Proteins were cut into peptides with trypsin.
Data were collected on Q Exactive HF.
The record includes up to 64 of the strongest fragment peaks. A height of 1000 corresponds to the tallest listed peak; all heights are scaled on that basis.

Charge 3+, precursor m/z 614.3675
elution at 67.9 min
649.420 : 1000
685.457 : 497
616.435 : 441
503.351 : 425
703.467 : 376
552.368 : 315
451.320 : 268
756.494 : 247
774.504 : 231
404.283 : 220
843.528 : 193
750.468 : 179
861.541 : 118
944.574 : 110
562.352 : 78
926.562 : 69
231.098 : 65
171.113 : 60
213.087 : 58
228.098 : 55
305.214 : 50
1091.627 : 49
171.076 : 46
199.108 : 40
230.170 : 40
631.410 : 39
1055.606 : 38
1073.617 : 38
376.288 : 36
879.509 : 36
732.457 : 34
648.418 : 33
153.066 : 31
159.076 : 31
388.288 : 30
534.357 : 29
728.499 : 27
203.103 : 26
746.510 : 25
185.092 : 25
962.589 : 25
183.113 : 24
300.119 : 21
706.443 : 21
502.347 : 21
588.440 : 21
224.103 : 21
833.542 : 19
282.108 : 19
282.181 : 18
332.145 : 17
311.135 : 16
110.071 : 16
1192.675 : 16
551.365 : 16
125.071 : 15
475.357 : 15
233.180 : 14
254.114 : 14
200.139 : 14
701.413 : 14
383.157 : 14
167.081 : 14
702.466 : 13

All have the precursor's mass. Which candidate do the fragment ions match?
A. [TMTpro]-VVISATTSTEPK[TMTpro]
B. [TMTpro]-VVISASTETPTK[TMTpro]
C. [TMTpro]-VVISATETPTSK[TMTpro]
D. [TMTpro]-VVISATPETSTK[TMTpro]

Option B, [TMTpro]-VVISASTETPTK[TMTpro]. How many b and y ions match? 6 for A, 14 for B, 6 for C and 7 for D.

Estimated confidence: high
What each peak is: 159.076 is internal-SA; 171.113 is internal-TP-28; 199.108 is internal-TP; 203.103 is internal-TE-28; 213.087 is internal-TE-18; 231.098 is internal-TE; 305.214 is tag ion; 332.145 is internal-TET; 376.288 is a1; 404.283 is b1; 451.320 is y1; 475.357 is a2; 503.351 is b2; 534.357 is y2-18; 552.368 is y2; 588.440 is a3; 616.435 is b3; 631.410 is y3-18; 649.420 is y3; 685.457 is b4-18; 703.467 is b4; 732.457 is y4-18; 746.510 is a5; 750.468 is y4; 756.494 is b5-18; 774.504 is b5; 833.542 is a6; 843.528 is b6-18; 861.541 is b6; 879.509 is y5; 944.574 is b7-18; 962.589 is b7; 1073.617 is b8-18; 1091.627 is b8; 1192.675 is b9